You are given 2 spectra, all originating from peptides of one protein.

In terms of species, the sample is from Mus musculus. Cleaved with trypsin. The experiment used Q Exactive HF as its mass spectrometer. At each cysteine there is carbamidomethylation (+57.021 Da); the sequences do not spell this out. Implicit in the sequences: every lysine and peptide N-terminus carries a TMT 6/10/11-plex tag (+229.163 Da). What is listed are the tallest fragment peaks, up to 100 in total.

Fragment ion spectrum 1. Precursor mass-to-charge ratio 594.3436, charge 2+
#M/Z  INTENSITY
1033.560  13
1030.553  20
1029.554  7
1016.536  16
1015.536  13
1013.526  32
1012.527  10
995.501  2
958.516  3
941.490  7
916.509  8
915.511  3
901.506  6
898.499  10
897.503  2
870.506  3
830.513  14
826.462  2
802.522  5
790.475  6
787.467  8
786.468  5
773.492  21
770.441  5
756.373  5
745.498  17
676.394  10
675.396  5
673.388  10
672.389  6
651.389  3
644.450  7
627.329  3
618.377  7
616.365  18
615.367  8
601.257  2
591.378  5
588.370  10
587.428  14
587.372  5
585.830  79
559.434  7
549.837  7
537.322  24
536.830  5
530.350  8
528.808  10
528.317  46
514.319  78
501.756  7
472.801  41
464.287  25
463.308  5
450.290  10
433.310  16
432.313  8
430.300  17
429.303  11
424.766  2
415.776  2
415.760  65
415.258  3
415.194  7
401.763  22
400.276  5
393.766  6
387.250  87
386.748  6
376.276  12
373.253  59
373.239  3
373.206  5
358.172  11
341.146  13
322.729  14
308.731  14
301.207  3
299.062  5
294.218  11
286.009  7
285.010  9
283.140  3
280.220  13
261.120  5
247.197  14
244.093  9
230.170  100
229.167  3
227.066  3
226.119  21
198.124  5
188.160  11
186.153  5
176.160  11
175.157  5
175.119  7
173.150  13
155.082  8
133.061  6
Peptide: KGEGPQN, probability 98%
Assigned peaks:
mz,ion
133.061,y_1
230.170,intact tag
244.093,y_2-NH3
261.120,y_2
283.140,int(GPQ)
341.146,y_3-NH3
358.172,y_3
415.194,y_4
415.760,b_4++
464.287,b_5++
528.317,b_6++
559.434,a_1
585.830,precursor-NH3++
587.428,b_1
601.257,y_6
644.450,b_2
745.498,a_3
773.492,b_3
802.522,a_4
830.513,b_4

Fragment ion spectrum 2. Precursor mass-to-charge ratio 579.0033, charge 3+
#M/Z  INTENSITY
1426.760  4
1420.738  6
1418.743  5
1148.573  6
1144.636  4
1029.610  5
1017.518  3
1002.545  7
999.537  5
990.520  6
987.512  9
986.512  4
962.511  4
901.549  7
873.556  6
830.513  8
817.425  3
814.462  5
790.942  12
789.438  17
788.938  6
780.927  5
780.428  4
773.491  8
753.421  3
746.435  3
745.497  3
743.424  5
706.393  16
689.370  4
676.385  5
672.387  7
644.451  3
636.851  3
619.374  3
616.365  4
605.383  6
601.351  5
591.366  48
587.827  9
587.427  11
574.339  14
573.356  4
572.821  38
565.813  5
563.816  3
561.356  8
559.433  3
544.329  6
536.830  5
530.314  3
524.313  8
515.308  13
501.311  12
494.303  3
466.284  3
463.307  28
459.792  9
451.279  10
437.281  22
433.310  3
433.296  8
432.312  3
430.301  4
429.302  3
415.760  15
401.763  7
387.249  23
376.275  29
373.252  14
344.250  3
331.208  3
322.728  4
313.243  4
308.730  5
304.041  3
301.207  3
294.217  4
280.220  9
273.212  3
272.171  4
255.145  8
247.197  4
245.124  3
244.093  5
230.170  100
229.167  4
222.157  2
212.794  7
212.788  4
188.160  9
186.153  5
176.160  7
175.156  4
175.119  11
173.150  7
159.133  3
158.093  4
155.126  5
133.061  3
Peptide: KGEGAQN(+0.98)QSK, probability 99%
Assigned peaks:
mz,ion
230.170,intact tag
244.093,int(GEG)
294.217,b_1++
322.728,b_2++
376.275,y_1
387.249,b_3++
415.760,b_4++
451.279,b_5++
463.307,y_2
515.308,b_6++
559.433,a_1
563.816,b_7-H2O++
572.821,b_7++
573.356,y_3-H2O
574.339,y_3-NH3
587.427,b_1
591.366,y_3
636.851,b_8++
644.451,b_2
689.370,y_4-NH3
706.393,y_4
745.497,a_3
773.491,b_3
817.425,y_5-NH3
830.513,b_4
873.556,a_5
901.549,b_5
962.511,y_7
1029.610,b_6
1144.636,b_7
1148.573,y_9

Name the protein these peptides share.
Ribosome-binding protein 1 (Rrbp1, Q99PL5).